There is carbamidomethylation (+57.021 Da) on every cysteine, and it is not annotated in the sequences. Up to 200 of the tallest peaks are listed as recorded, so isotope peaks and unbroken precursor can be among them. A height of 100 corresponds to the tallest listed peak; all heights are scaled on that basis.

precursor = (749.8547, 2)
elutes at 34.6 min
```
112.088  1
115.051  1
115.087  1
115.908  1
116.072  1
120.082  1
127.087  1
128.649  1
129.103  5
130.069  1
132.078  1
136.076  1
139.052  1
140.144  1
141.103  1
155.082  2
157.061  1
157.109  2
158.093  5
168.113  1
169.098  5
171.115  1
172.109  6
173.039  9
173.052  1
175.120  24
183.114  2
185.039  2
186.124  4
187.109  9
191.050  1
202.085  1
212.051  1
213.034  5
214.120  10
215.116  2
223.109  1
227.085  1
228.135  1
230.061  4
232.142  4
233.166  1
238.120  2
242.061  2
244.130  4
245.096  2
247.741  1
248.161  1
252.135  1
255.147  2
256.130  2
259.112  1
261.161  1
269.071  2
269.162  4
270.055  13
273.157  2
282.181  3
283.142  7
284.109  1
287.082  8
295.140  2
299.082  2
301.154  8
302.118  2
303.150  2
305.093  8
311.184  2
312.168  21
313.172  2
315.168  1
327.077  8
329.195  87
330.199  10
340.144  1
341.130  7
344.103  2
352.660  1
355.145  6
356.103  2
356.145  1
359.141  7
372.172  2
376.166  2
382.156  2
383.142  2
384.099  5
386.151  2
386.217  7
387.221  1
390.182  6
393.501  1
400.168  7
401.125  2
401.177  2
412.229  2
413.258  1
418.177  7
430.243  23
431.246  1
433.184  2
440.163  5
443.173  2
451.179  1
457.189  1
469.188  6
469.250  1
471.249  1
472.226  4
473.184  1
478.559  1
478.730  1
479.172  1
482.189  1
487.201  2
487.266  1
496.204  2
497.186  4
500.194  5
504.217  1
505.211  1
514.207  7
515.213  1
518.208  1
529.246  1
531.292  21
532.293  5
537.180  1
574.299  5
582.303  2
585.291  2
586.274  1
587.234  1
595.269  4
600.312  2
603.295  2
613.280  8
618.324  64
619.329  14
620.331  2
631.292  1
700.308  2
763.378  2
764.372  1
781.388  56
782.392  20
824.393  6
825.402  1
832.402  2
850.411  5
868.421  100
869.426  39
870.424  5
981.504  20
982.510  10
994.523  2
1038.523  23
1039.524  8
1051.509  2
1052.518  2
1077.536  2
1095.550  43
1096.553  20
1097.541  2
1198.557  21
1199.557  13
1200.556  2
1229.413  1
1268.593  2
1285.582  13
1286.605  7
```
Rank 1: GVSCGGLSYSTTPGR (0.99)
Mods: only the fixed ones
Calculated mass: 1497.6882 Da
Cleavages seen: 12 of 14
Protein match: Keratin, type II cuticular Hb5 (KRT85, P78386)
Protein positions: 451-465
Species: Homo sapiens
Precursor neutral mass: 1497.695 Da
Fragment ions: {"868.42": "y8", "329.20": "y3", "618.32": "y6", "781.39": "y7", "1095.55": "y11", "869.43": "y8 isotope", "175.12": "y1", "1038.52": "y10", "430.24": "y4", "531.29": "y5", "312.17": "y3-NH3", "1096.55": "y11 isotope", "981.50": "y9", "782.39": "y7 isotope", "619.33": "y6 isotope", "982.51": "y9 isotope", "330.20": "y3 isotope", "187.11": "int VS", "287.08": "int SCG-H2O", "613.28": "b7-H2O", "1039.52": "y10 isotope", "305.09": "int SCG", "500.19": "b6-H2O", "129.10": "a2", "169.10": "int VS-H2O", "870.42": "y8 2nd isotope", "532.29": "y5 isotope", "158.09": "y1-NH3", "850.41": "y8-H2O", "232.14": "y2", "244.13": "b3", "700.31": "b8-H2O", "603.30": "a7", "238.12": "int TPG-H2O", "1077.54": "y11-H2O", "763.38": "y7-H2O", "155.08": "int PG", "443.17": "b5-H2O", "311.18": "y3-H2O", "386.15": "b4-H2O", "215.12": "y2-NH3", "620.33": "y6 2nd isotope", "256.13": "int TPG", "600.31": "y6-H2O", "313.17": "y3-NH3 isotope", "412.23": "y4-H2O", "157.11": "y1-H2O", "315.17": "int GGLS", "631.29": "b7", "228.14": "int GGL", "431.25": "y4 isotope", "136.08": "imm Y", "115.05": "int GG", "518.21": "b6", "171.12": "int GL", "112.09": "imm R-NH3", "127.09": "int PG-CO"}

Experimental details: The sample was taken from Homo sapiens. Dissociation method: HCD.